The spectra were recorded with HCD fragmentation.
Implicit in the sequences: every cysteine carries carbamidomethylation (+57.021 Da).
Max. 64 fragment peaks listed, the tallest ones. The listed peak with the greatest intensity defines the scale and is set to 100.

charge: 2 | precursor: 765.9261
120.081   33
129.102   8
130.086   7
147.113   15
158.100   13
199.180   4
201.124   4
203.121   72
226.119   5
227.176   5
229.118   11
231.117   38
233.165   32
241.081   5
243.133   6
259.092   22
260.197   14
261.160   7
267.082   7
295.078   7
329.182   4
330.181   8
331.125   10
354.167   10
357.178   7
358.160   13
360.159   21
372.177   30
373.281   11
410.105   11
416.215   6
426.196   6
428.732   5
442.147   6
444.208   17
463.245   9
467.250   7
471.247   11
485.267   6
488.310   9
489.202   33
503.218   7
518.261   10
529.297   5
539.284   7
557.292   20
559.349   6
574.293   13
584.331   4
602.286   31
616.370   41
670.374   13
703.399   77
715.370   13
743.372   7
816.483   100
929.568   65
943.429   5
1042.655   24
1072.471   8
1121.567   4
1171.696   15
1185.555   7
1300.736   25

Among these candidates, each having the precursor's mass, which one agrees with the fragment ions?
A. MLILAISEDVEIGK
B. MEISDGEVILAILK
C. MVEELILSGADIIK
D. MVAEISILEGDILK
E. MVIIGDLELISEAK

C, i.e. MVEELILSGADIIK. How many b and y ions does each candidate match? 1 for A, 3 for B, 17 for C, 6 for D and 3 for E.

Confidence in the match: 99%
Marked peaks: y1 +K 147.113 | y2 +I 260.197 | y3 +I 373.281 | y4 +D 488.310 | y5 +A 559.349 | y6 +G 616.370 | y7 +S 703.399 | y8 +L 816.483 | y9 +I 929.568 | y10 +L 1042.655 | y11 +E 1171.696 | y12 +E 1300.736 | b2 +MV 231.117 | b3 +E 360.159 | b4 +E 489.202 | b5 +L 602.286 | b6 +I 715.370 | y1-H2O 129.102 | y1-NH3 130.086 | a2 203.121 | a5 574.293 | LI-CO internal 199.180 | LS internal 201.124 | LI internal 227.176 | VE internal 229.118 | EE-H2O internal 241.081 | EL internal 243.133 | EE internal 259.092 | LSGA internal 329.182 | SGAD internal 331.125 | EEL-H2O internal 354.167 | GADI internal 357.178 | VEE internal 358.160 | EEL internal 372.177 | VEEL internal 471.247